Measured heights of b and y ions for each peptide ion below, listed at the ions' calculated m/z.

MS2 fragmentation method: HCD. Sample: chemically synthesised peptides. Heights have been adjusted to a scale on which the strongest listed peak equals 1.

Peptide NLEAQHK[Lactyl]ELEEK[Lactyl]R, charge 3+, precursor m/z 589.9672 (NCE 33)
mz:175.119 int:0.29 y1
mz:228.134 int:0.44 b2
mz:357.177 int:0.16 b3
mz:375.235 int:0.51 y2
mz:504.278 int:0.41 y3
mz:606.815 int:0.88 y8++
mz:633.320 int:0.58 y4
mz:670.844 int:0.07 y9++
mz:706.362 int:0.53 y10++
mz:746.404 int:0.53 y5
mz:770.884 int:1.00 y11++
mz:827.426 int:0.12 y12++
mz:875.447 int:0.87 y6
mz:1022.490 int:0.03 b8
mz:1075.563 int:0.75 y7
mz:1212.622 int:0.45 y8

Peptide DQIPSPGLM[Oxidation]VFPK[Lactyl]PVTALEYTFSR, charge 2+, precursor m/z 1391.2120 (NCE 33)
mz:175.119 int:0.05 y1
mz:244.093 int:0.38 b2
mz:262.151 int:0.03 y2
mz:357.177 int:0.05 b3
mz:409.219 int:0.04 y3
mz:454.230 int:0.01 b4
mz:510.267 int:0.07 y4
mz:541.262 int:0.01 b5
mz:673.330 int:0.13 y5
mz:695.336 int:0.01 b7
mz:790.920 int:0.02 y13++
mz:802.373 int:0.07 y6
mz:808.420 int:0.01 b8
mz:864.454 int:0.03 y14++
mz:915.457 int:0.06 y7
mz:955.455 int:0.01 b9
mz:986.494 int:0.07 y8
mz:987.506 int:0.02 y16++
mz:990.529 int:0.01 b18++
mz:1054.524 int:0.01 b10
mz:1087.542 int:0.15 y9
mz:1121.085 int:0.06 y19++
mz:1186.610 int:0.02 y10
mz:1201.592 int:0.01 b11
mz:1213.127 int:0.02 y21++
mz:1283.663 int:0.53 y11
mz:1483.779 int:0.06 y12
mz:1580.832 int:1.00 y13
mz:1727.900 int:0.29 y14
mz:1826.969 int:0.09 y15
mz:1974.004 int:0.01 y16

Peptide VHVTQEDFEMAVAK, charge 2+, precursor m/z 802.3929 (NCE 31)
mz:147.113 int:0.10 y1
mz:218.150 int:0.18 y2
mz:237.135 int:1.00 b2
mz:317.218 int:0.09 y3
mz:336.203 int:0.41 b3
mz:388.255 int:0.07 y4
mz:398.207 int:0.01 y7++
mz:405.193 int:0.01 b7++
mz:437.251 int:0.04 b4
mz:478.727 int:0.01 b8++
mz:519.296 int:0.07 y5
mz:543.249 int:0.03 b9++
mz:565.309 int:0.03 b5
mz:584.271 int:0.01 y10++
mz:608.769 int:0.02 b10++
mz:634.795 int:0.01 y11++
mz:644.287 int:0.03 b11++
mz:648.339 int:0.03 y6
mz:693.822 int:0.01 b12++
mz:694.352 int:0.03 b6
mz:729.340 int:0.01 b13++
mz:752.859 int:0.09 y13++
mz:795.407 int:0.04 y7
mz:809.379 int:0.04 b7
mz:910.434 int:0.04 y8
mz:956.447 int:0.02 b8
mz:1039.476 int:0.05 y9
mz:1085.490 int:0.08 b9
mz:1167.535 int:0.03 y10
mz:1216.530 int:0.03 b10
mz:1268.583 int:0.20 y11
mz:1287.567 int:0.04 b11
mz:1367.651 int:0.14 y12
mz:1386.636 int:0.02 b12
mz:1457.673 int:0.01 b13
mz:1504.710 int:0.01 y13

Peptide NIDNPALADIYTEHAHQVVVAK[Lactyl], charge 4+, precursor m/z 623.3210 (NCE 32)
mz:110.071 int:0.14 y1++
mz:228.134 int:0.87 b2
mz:343.161 int:0.21 b3
mz:389.239 int:0.17 y3
mz:397.216 int:0.05 y10+++
mz:457.204 int:0.70 b4
mz:485.253 int:0.06 y12+++
mz:488.308 int:0.13 y4
mz:522.947 int:0.04 y13+++
mz:554.257 int:0.24 b5
mz:561.290 int:0.07 y14+++
mz:595.320 int:0.14 y10++
mz:622.663 int:0.03 y16+++
mz:625.294 int:0.45 b6
mz:645.844 int:0.47 y11++
mz:646.342 int:0.49 y17+++
mz:668.325 int:0.02 b18+++
mz:678.693 int:0.55 y18+++
mz:727.375 int:1.00 y12++
mz:738.378 int:0.14 b7
mz:755.050 int:0.02 y20+++
mz:783.917 int:0.29 y13++
mz:809.415 int:0.02 b8
mz:841.431 int:0.66 y14++
mz:876.949 int:0.82 y15++
mz:924.442 int:0.11 b9
mz:933.491 int:0.62 y16++
mz:969.010 int:0.12 y17++
mz:1017.536 int:0.15 y18++
mz:1037.526 int:0.02 b10
mz:1074.558 int:0.01 y19++
mz:1189.632 int:0.06 y10
mz:1290.680 int:0.04 y11
mz:1453.743 int:0.13 y12
mz:1681.854 int:0.01 y14

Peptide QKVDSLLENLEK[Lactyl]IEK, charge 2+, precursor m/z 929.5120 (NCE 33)
mz:147.113 int:1.00 y1
mz:257.161 int:0.45 b2
mz:276.155 int:0.68 y2
mz:356.229 int:0.67 b3
mz:389.239 int:0.59 y3
mz:457.253 int:0.13 b8++
mz:471.256 int:0.11 b4
mz:514.275 int:0.13 b9++
mz:558.288 int:0.17 b5
mz:589.356 int:0.45 y4
mz:671.372 int:0.18 b6
mz:718.398 int:0.28 y5
mz:831.482 int:0.19 y6
mz:913.499 int:0.25 b8
mz:945.525 int:0.18 y7
mz:1074.568 int:0.14 y8
mz:1187.652 int:0.17 y9

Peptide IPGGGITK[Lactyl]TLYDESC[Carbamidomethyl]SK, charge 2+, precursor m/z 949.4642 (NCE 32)
mz:147.113 int:0.63 y1
mz:211.144 int:0.20 b2
mz:234.145 int:0.46 y2
mz:268.166 int:0.15 b3
mz:325.187 int:0.15 b4
mz:382.208 int:1.00 b5
mz:394.175 int:0.02 y3
mz:495.293 int:0.28 b6
mz:587.329 int:0.02 b11++
mz:596.340 int:0.20 b7
mz:702.322 int:0.02 y11++
mz:796.456 int:0.14 b8
mz:876.411 int:0.07 b16++
mz:897.504 int:0.08 b9
mz:1010.588 int:0.20 b10
mz:1288.678 int:0.15 b12
mz:1302.588 int:0.13 y10
mz:1573.741 int:0.08 y13
mz:1630.763 int:0.10 y14
mz:1687.784 int:0.13 y15

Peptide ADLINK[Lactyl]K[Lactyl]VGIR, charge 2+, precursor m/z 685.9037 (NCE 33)
mz:175.119 int:0.16 y1
mz:187.071 int:0.07 b2
mz:288.203 int:0.03 y2
mz:300.155 int:0.37 b3
mz:345.224 int:0.29 y3
mz:413.239 int:0.03 b4
mz:444.293 int:0.20 y4
mz:479.788 int:0.04 y7++
mz:527.282 int:0.02 b5
mz:536.330 int:0.02 y8++
mz:644.409 int:0.28 y5
mz:727.398 int:0.03 b6
mz:844.525 int:0.23 y6
mz:958.568 int:1.00 y7
mz:1071.652 int:0.26 y8
mz:1083.604 int:0.02 b9
mz:1184.736 int:0.03 y9
mz:1299.763 int:0.01 y10